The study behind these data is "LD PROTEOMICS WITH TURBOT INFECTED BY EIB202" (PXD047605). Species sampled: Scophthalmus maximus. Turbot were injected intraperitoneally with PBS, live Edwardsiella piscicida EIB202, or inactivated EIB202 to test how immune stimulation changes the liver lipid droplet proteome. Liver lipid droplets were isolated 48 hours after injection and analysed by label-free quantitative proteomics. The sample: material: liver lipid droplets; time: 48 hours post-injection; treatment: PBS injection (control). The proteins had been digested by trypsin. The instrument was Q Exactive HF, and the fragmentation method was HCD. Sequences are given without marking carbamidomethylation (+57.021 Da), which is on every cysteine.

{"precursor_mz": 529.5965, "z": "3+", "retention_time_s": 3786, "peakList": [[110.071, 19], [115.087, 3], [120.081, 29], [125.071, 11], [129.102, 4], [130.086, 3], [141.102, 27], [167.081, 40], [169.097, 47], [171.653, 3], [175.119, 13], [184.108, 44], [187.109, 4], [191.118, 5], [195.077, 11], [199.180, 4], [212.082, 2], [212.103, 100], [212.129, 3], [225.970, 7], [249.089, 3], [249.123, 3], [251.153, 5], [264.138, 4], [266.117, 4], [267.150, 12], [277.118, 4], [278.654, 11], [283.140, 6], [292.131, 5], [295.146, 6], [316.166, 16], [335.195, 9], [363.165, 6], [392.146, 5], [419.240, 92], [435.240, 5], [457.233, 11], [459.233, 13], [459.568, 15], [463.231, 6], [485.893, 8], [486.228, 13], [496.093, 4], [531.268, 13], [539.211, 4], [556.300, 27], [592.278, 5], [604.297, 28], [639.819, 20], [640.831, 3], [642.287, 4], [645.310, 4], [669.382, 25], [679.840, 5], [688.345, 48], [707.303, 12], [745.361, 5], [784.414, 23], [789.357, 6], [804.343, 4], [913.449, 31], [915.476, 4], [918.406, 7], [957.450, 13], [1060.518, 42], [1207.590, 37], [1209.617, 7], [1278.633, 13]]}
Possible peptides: {"PNPAFFEDLHPFR": 0.99}
Calculated monoisotopic mass: 1585.7678 Da
Precursor error: -0.1 ppm
Share of listed intensity explained: 82%
Cleavages seen: 11 of 12
Precursor neutral mass: 1585.768 Da
Residues whose order the peaks leave open: P11-F12
Fragment annotation:
- 110.071: imm(H)
- 120.081: imm(F)
- 141.102: internal-PA-CO
- 169.097: internal-PA
- 175.119: y1
- 184.108: a2
- 195.077: b2-NH3
- 212.103: b2
- 249.123: internal-FE-CO
- 251.153: internal-LH
- 267.150: internal-FF-CO
- 277.118: internal-FE
- 278.654: y4²⁺
- 283.140: internal-NPA
- 292.131: b3-NH3
- 295.146: internal-FF
- 316.166: internal-PAF
- 335.195: y5²⁺
- 363.165: b4-NH3
- 392.146: internal-FED
- 419.240: y3
- 457.233: y7²⁺
- 459.233: y11³⁺
- 459.568: y11³⁺ isotope
- 463.231: internal-PAFF
- 539.211: internal-FFED
- 556.300: y4
- 592.278: internal-PAFFE
- 604.297: y9²⁺
- 639.819: y10²⁺
- 669.382: y5
- 679.840: y11-NH3²⁺
- 688.345: y11²⁺
- 707.303: internal-PAFFED
- 745.361: y12²⁺
- 784.414: y6
- 913.449: y7
- 918.406: b8
- 1060.518: y8
- 1207.590: y9
- 1278.633: y10